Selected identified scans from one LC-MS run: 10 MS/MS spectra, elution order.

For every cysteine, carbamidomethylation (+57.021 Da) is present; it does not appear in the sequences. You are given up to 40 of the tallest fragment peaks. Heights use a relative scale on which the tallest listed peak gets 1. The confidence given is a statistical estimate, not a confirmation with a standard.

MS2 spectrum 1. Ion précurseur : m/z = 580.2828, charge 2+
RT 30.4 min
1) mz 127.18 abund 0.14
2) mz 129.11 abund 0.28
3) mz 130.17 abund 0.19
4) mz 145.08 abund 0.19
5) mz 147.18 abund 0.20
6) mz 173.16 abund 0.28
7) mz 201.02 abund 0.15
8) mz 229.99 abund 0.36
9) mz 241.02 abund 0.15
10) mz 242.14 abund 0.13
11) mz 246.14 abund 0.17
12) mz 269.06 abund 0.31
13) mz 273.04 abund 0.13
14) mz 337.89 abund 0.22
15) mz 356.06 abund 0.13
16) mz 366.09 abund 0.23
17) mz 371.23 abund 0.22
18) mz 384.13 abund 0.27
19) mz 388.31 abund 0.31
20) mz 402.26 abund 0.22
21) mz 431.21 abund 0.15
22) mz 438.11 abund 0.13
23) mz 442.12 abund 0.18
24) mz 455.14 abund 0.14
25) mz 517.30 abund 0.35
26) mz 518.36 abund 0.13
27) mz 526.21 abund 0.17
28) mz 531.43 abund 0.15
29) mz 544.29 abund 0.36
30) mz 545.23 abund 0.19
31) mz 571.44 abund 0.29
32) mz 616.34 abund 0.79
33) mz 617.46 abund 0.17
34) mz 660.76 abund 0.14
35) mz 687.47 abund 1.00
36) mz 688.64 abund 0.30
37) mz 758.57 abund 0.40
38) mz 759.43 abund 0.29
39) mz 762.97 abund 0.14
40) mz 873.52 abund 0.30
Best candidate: GDGGDAAVEAAVK [99%]
PTMs: none | Molecular formula: C47H78N14O20
Identified fragments: y1-H2O = 129.11, a2 = 145.08, y1 = 147.18, b2 = 173.16, b3 = 229.99, y2 = 246.14, b4-H2O = 269.06, b5-H2O = 384.13, y4 = 388.31, b5 = 402.26, b6-H2O = 455.14, y5 = 517.30, y5 iso1 = 518.36, b7-H2O = 526.21, b7 = 544.29, prec-H2O++ = 571.44, y6 = 616.34, y6 iso1 = 617.46, y7 = 687.47, y7 iso1 = 688.64, y8 = 758.57, y9 = 873.52

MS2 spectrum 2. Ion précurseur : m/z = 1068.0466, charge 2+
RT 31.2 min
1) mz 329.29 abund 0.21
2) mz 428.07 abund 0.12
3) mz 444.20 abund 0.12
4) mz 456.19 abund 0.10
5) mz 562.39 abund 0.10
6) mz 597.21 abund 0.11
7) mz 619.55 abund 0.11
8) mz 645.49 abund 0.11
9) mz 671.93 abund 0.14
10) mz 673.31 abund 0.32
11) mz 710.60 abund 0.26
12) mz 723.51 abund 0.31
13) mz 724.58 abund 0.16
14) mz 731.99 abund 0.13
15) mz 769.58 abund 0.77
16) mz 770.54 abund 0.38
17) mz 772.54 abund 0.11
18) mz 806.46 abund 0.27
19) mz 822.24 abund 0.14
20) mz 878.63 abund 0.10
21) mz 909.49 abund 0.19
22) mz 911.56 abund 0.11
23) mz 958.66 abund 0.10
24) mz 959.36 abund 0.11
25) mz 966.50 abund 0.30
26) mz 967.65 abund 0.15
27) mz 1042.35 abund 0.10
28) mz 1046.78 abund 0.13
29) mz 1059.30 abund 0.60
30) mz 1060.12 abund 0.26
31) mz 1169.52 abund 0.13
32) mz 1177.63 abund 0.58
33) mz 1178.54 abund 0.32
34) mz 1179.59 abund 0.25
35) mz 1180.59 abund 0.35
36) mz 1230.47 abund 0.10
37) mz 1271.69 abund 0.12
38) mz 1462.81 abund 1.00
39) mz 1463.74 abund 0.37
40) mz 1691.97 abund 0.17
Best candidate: KVTDTQPGQLTGPTNGPNGPR [90%]
PTMs: none | Molecular formula: C89H147N29O32
Identified fragments: b3 or y3 = 329.29, b4 = 444.20, y6 = 597.21, a6 = 645.49, b6 = 673.31, y15++ = 731.99, y9 = 909.49, y10 = 966.50, y10 iso1 = 967.65, prec-H2O++ = 1059.30, b11 = 1169.52, y12 = 1180.59, y15 = 1462.81, y15 iso1 = 1463.74, y17 = 1691.97

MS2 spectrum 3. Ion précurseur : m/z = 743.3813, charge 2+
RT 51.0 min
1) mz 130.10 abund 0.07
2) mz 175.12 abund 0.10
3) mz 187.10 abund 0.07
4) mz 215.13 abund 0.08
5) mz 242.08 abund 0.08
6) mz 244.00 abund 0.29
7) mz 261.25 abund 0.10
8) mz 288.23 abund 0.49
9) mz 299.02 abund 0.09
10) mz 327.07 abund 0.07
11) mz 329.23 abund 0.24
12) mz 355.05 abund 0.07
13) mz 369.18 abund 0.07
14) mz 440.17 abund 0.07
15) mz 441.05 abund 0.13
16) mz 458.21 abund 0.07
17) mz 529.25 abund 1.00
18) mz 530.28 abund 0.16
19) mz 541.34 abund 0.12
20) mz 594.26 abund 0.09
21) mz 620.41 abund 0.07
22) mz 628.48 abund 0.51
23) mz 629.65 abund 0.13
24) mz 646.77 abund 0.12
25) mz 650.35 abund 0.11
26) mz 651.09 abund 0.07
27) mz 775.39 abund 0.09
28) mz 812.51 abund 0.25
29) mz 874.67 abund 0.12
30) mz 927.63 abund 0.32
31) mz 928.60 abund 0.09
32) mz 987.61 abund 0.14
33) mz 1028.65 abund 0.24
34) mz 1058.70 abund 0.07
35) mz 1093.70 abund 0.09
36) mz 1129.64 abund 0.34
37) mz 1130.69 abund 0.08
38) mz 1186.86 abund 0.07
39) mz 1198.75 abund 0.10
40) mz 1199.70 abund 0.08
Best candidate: AGDITTDAIVPAGER [99%]
PTMs: none | Molecular formula: C62H104N18O24
Identified fragments: y1 = 175.12, b3 = 244.00, a4 = 329.23, b5-H2O = 440.17, b5 = 458.21, y5 = 529.25, y5 iso1 = 530.28, b6-H2O = 541.34, y6 = 628.48, y6 iso1 = 629.65, y8 = 812.51, y9 = 927.63, y9 iso1 = 928.60, y10 = 1028.65, y11 = 1129.64, y11 iso1 = 1130.69

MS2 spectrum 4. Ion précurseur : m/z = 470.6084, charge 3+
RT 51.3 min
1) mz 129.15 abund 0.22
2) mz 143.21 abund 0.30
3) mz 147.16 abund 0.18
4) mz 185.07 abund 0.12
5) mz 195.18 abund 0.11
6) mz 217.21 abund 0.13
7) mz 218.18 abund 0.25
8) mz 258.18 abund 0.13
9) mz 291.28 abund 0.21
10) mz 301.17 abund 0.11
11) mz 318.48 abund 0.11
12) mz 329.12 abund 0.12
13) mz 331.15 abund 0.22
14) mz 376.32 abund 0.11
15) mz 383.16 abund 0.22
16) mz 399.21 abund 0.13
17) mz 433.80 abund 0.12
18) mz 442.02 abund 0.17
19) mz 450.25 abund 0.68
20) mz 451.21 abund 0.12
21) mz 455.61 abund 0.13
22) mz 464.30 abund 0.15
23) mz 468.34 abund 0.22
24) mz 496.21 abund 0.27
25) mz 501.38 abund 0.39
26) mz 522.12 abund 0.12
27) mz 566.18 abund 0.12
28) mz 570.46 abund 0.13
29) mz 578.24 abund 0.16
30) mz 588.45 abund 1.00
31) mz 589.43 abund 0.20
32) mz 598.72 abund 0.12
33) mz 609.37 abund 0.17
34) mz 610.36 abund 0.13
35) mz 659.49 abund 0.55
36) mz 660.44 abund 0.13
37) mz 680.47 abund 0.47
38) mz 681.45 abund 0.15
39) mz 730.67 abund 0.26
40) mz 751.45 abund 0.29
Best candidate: STGHILAAASGLIAK [99%]
PTMs: none | Molecular formula: C62H108N18O19
Identified fragments: y1-H2O = 129.15, y1 = 147.16, y2 = 218.18, y3 = 331.15, b8++ = 376.32, b4 = 383.16, b10++ = 455.61, a5 = 468.34, b5 = 496.21, y5 = 501.38, y6 = 588.45, y6 iso1 = 589.43, b6 = 609.37, y7 = 659.49, y7 iso1 = 660.44, b7 = 680.47, b7 iso1 = 681.45, b8 = 751.45

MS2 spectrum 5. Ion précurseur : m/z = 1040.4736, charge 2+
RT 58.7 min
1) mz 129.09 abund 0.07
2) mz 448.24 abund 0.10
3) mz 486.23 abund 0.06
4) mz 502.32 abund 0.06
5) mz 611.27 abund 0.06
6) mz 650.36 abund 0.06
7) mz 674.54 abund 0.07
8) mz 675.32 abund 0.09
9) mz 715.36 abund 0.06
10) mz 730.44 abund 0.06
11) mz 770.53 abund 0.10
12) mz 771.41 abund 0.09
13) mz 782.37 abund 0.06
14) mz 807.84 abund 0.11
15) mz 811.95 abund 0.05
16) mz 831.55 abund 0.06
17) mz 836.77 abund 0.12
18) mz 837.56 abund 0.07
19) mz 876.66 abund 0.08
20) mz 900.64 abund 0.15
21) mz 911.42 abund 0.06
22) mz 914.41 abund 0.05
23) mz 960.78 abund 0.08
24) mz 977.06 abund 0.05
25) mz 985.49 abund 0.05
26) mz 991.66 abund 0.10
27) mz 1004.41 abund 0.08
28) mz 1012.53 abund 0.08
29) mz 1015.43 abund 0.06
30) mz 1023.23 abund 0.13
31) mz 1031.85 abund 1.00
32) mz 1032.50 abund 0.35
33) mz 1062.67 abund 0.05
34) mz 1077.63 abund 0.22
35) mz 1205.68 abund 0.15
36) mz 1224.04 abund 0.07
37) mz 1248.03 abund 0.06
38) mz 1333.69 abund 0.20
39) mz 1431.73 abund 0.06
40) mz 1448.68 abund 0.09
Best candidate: QFDQLDKQYTYSDWSR [90%]
PTMs: none | Molecular formula: C93H130N24O31
Identified fragments: y3 = 448.24, b4-NH3 = 502.32, y5 = 650.36, b6-NH3 = 730.44, y13-H2O++ = 836.77, y7 = 914.41, b8-H2O = 985.49, prec-H2O++ = 1031.85, y8 = 1077.63, y9 = 1205.68, y10 = 1333.69, y11-NH3 = 1431.73, y11 = 1448.68

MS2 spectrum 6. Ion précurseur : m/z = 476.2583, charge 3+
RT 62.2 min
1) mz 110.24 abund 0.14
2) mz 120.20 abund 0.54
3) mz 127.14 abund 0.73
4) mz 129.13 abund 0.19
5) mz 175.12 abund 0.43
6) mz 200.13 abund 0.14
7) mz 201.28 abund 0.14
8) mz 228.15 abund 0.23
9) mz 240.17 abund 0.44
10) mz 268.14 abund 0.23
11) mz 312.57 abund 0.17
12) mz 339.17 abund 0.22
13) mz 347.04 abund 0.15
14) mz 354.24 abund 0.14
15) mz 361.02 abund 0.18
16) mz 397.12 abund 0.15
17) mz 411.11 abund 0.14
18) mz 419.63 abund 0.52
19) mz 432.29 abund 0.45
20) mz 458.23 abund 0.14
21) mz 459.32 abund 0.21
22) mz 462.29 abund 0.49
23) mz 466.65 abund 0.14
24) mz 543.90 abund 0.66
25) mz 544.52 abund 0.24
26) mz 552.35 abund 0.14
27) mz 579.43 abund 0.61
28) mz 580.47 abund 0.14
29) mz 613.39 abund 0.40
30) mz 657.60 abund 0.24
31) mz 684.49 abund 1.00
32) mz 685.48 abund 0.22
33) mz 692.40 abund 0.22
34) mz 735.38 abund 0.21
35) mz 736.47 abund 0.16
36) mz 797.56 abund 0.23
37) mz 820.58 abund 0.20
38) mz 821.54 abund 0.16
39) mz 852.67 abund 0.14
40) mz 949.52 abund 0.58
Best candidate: INIHEQIFAWR [99%]
PTMs: none | Molecular formula: C67H99N19O16
Identified fragments: imm F = 120.20, y1 = 175.12, a2 = 200.13, b2 = 228.15, y5++ = 347.04, y6++ = 411.11, y3 = 432.29, y8++ = 543.90, y4 = 579.43, y4 iso1 = 580.47, y10++ = 657.60, y5 = 692.40, b6 = 735.38, y6 = 820.58, y7 = 949.52

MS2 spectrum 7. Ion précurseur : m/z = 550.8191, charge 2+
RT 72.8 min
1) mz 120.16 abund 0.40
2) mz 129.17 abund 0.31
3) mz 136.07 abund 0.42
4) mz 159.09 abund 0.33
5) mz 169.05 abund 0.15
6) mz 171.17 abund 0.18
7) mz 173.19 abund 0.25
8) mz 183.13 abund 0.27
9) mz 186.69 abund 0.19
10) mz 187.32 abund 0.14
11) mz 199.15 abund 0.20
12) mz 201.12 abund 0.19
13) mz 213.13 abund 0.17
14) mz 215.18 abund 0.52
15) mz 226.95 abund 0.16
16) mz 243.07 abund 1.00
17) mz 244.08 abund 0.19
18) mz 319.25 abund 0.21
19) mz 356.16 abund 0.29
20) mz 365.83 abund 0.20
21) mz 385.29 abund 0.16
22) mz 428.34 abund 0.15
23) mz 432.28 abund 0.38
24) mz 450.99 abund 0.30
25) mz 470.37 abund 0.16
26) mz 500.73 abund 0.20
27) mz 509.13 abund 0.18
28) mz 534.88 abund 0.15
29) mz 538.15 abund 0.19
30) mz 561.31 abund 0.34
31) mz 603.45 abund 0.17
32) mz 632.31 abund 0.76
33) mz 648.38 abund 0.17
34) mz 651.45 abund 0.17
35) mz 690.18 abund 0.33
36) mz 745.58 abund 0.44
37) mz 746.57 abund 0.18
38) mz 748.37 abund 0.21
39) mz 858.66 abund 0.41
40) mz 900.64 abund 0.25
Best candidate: LELLAELSGR [99%]
PTMs: none | Molecular formula: C48H85N13O16
Identified fragments: a2 = 215.18, b2 = 243.07, y3 = 319.25, b3 = 356.16, y4 = 432.28, y5 = 561.31, y6 = 632.31, b6-H2O = 651.45, y7 = 745.58, y7 iso1 = 746.57, y8 = 858.66

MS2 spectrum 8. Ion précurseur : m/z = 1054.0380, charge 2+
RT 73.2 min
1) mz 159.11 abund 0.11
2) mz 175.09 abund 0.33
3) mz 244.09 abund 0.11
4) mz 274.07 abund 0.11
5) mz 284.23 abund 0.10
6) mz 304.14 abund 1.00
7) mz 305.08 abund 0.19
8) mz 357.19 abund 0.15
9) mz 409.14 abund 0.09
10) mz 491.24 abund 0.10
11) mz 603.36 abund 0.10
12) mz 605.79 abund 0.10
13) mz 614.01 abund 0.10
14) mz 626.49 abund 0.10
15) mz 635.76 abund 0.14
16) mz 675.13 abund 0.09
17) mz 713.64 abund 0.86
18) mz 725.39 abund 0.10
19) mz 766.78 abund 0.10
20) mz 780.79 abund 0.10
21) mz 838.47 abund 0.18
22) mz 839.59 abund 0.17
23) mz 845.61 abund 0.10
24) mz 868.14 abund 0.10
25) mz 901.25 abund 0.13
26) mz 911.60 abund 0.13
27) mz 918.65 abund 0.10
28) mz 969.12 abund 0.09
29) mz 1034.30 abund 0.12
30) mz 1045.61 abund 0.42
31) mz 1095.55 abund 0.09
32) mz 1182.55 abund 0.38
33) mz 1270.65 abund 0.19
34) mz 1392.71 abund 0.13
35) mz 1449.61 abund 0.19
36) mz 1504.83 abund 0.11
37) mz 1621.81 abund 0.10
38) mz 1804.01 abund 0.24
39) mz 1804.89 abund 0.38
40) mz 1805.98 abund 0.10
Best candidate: [Gln->pyro-Glu]-QVVVASDRPPTELEALDER [90%]
PTMs: cyclisation to pyroglutamate on the N-terminus | Molecular formula: C90H147N25O33
Identified fragments: y1 = 175.09, y2 = 304.14, b4 = 409.14, y5 = 603.36, y11-H2O++ = 626.49, y12++ = 713.64, b8 = 838.47, y7 = 845.61, b14 = 1504.83, b17 = 1804.01

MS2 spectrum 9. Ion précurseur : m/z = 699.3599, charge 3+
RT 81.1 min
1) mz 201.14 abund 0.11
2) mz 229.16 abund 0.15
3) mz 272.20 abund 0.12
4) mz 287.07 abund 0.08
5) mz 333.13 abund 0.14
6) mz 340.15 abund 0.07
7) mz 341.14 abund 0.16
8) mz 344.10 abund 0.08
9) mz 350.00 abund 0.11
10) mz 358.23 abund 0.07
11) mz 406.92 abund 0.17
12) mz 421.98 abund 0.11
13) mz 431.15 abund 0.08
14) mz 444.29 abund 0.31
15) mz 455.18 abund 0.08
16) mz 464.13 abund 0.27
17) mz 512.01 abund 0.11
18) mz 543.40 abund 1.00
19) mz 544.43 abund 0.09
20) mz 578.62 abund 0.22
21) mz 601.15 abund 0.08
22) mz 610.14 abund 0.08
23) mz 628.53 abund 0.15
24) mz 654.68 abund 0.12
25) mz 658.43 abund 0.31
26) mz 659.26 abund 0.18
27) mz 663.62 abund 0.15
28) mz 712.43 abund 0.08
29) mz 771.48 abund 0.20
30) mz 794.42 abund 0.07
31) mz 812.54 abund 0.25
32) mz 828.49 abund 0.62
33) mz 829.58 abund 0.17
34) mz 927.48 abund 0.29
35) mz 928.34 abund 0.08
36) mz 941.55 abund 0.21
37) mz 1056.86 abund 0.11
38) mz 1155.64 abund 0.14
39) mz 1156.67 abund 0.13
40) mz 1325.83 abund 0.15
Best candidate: RGDDPSALDLDLGLDPIGTR [99%]
PTMs: none | Molecular formula: C88H146N26O33
Identified fragments: y5++ = 272.20, y3 = 333.13, b8++ = 406.92, b4 = 444.29, b10-H2O++ = 512.01, y5 = 543.40, y5 iso1 = 544.43, b11++ = 578.62, y6 = 658.43, y6 iso1 = 659.26, b13++ = 663.62, y7 = 771.48, b8-H2O = 794.42, b8 = 812.54, y8 = 828.49, y8 iso1 = 829.58, b9 = 927.48, b9 iso1 = 928.34, y9 = 941.55, b11 = 1155.64, b13 = 1325.83

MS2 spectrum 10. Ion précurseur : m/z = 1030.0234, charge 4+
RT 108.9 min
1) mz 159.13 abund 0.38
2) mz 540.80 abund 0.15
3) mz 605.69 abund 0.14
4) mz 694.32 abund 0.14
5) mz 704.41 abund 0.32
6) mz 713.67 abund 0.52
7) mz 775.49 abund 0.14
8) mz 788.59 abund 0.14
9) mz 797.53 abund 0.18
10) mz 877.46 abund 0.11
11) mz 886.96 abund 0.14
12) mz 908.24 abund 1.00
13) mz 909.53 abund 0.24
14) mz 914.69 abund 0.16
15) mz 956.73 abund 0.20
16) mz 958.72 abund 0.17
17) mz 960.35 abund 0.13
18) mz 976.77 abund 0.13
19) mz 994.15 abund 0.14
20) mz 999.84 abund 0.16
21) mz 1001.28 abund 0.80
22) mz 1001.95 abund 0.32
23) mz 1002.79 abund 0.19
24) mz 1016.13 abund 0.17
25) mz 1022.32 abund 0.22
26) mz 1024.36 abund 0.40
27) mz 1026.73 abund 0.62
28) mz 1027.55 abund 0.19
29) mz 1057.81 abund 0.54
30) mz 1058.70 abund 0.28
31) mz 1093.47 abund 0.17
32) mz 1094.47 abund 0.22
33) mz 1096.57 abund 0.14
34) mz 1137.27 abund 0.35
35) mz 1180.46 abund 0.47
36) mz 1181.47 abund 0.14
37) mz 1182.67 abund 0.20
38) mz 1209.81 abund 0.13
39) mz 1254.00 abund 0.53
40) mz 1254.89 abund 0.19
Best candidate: EVALTRDPDVLDTWFSSALWPFSTLGWPDKTPELAR [90%]
PTMs: none | Molecular formula: C191H282N46O56
Identified fragments: imm W = 159.13, b11++ = 605.69, b13++ = 713.67, y7-NH3 or b14-H2O++ = 797.53, y16++ = 908.24, y17++ = 1001.28, y9 = 1026.73, y9 iso1 = 1027.55, y18++ = 1057.81, y19++ = 1093.47, b10 = 1096.57, y21++ = 1180.46, b11 = 1209.81, y22++ or b33+++ = 1254.00

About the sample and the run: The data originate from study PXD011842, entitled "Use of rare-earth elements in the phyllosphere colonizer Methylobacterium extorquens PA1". The specimen is from Methylorubrum extorquens PA1. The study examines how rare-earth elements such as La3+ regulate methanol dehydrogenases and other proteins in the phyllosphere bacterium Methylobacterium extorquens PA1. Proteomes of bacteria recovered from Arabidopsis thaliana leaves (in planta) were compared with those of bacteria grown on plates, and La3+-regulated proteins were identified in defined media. Digestion of the proteins employed trypsin. Peptides were fragmented with HCD and the spectra were recorded on Orbitrap Fusion. Fragment tolerance: 0.5 m/z.